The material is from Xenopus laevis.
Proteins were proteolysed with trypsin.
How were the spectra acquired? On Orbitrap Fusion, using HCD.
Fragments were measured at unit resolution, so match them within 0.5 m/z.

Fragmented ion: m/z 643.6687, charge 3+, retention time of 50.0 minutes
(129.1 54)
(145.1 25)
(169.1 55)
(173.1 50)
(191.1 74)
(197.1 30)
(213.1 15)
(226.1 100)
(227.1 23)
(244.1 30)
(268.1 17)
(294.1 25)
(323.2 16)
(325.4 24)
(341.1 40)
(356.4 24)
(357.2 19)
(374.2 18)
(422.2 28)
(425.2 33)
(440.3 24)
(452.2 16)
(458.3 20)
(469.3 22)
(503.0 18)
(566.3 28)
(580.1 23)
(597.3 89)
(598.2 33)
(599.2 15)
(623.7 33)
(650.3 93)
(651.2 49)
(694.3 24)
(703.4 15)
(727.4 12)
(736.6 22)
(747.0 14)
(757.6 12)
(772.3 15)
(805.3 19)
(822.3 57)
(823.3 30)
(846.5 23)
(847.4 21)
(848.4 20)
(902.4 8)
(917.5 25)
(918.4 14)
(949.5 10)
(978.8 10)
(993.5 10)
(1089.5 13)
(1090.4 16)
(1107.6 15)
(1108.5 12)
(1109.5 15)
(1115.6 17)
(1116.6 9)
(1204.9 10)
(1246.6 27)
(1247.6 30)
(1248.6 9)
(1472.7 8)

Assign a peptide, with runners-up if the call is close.
GAKPDQPQPPVMPQPVATA (very strong)

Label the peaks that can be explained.
597.3	b6
191.1	y2
822.3	b8
129.1	b2 or b3^2
598.2	b6+i
623.7	b12^2
244.1	y3-18
823.3	b8+i
1246.6	b12
694.3	b7
440.3	y5-18
736.6	b14^2
469.3	b5
458.3	y5
805.3	b8-17
1115.6	b11
452.2	b5-17
1107.6	y11
1089.5	y11-18
727.4	b14-18^2
1108.5	y11+i
993.5	y10-17
1116.6	b11+i
902.4	b9-17